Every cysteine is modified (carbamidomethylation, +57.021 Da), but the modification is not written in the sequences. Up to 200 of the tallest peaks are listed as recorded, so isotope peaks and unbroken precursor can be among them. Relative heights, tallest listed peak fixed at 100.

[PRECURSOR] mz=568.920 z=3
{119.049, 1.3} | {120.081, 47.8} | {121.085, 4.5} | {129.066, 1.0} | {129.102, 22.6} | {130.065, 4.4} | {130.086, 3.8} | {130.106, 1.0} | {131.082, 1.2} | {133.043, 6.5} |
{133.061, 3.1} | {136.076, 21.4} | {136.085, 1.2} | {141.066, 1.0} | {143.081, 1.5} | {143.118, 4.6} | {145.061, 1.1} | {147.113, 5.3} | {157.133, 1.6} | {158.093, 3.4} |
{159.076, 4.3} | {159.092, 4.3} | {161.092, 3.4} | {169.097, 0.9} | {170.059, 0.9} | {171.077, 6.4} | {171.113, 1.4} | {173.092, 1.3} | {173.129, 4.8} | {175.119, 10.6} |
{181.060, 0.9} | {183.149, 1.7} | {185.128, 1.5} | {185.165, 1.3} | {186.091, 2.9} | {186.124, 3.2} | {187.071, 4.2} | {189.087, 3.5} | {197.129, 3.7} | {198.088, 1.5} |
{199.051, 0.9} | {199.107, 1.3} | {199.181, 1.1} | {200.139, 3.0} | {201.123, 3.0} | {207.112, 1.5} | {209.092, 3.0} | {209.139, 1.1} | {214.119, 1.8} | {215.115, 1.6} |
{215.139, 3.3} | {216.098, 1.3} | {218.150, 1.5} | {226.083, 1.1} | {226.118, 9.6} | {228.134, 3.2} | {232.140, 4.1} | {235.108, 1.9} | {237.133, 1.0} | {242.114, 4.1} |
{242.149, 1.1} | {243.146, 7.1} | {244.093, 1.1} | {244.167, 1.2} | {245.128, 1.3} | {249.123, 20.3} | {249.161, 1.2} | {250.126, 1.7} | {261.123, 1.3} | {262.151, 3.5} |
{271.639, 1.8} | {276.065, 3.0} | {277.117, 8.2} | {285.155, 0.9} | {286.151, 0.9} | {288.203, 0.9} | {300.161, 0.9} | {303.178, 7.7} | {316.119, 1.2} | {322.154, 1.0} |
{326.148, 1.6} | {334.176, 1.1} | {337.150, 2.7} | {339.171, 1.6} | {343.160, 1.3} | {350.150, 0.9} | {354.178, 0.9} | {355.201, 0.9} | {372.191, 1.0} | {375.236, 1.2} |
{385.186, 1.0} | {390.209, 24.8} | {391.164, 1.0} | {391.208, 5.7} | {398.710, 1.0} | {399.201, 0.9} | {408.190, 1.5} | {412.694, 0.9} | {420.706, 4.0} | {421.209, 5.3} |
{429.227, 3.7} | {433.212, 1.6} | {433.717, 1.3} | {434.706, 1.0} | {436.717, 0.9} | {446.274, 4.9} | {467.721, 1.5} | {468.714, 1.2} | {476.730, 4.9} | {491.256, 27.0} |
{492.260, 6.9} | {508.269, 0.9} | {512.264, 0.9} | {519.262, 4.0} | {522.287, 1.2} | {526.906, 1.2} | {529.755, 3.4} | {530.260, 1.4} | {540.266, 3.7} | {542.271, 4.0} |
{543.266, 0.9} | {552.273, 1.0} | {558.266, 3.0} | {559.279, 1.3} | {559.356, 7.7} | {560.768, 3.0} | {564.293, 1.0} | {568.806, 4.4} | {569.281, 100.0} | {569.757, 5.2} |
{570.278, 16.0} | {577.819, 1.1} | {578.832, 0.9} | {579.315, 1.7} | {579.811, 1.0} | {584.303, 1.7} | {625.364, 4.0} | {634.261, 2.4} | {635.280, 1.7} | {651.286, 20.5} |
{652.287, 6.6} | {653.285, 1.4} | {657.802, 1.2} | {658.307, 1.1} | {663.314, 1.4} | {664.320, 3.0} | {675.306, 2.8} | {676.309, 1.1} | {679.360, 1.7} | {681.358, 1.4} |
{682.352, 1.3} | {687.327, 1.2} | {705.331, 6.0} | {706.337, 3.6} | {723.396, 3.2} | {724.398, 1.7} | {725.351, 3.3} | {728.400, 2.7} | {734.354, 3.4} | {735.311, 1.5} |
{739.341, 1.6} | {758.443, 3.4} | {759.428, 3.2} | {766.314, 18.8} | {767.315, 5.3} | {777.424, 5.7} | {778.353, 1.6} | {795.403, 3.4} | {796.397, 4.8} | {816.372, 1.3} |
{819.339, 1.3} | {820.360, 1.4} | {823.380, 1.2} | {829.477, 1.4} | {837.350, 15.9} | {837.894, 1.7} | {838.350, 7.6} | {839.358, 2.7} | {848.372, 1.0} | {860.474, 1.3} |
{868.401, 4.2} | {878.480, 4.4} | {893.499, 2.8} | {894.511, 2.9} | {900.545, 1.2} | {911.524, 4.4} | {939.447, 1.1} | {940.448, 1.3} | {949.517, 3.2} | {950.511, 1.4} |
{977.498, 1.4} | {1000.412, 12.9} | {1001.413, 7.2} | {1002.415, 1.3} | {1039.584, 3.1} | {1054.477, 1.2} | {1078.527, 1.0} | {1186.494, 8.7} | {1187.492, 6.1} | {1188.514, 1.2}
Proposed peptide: FENKWYADCTSAGR - secure
Calculated mass: 1703.7362 Da; Bonds covered: 12 of 13; Species: Homo sapiens; Measured neutral mass: 1703.738 Da
Explained peaks: imm(F) 120.08; imm(F) isotope 121.09; internal AG 129.07; internal SA-CO 131.08; imm(C(cam)) 133.04; imm(Y) 136.08; internal SA-H2O 141.07; y1-NH3+ 158.09; internal SA 159.08; imm(W) 159.09; internal TS-CO 161.09; internal TS-H2O 171.08; y1+ 175.12; internal AD 187.07; internal TS 189.09; internal SAG-H2O 198.09; internal YA-CO 207.11; y2-NH3+ 215.12; internal SAG 216.10; internal EN-H2O 226.08; y2+ 232.14; internal YA 235.11; internal NK 243.15; internal EN 244.09; a2+ 249.12; a2+ isotope 250.13; internal DC 276.07; b2+ 277.12; y3-NH3+ 286.15; y3+ 303.18; internal WY-CO 322.15; y6++ 326.15; internal WY 350.15; y4+ 390.21; b3+ 391.16; y4+ isotope 391.21; internal NKW 429.23; b6++ 434.71; y5+ 491.26; y5+ isotope 492.26; internal ENKW 558.27; y6-NH3+ 634.26; y6+ 651.29; y6+ isotope 652.29; y6+ 2nd isotope 653.29; y11++ 657.80; y11++ isotope 658.31; b5-H2O+ 687.33; b5+ 705.33; b5+ isotope 706.34; y7+ 766.31; y7+ isotope 767.32; y8-H2O+ 819.34; y8+ 837.35; y8+ isotope 838.35; y8+ 2nd isotope 839.36; b6+ 868.40; y9+ 1000.41; y9+ isotope 1001.41; y9+ 2nd isotope 1002.42; y10+ 1186.49; y10+ isotope 1187.49

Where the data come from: Taxon: Homo sapiens. The sample: material: extracellular vesicles from monocyte-derived macrophages. The digestion used trypsin. Fragmentation = HCD.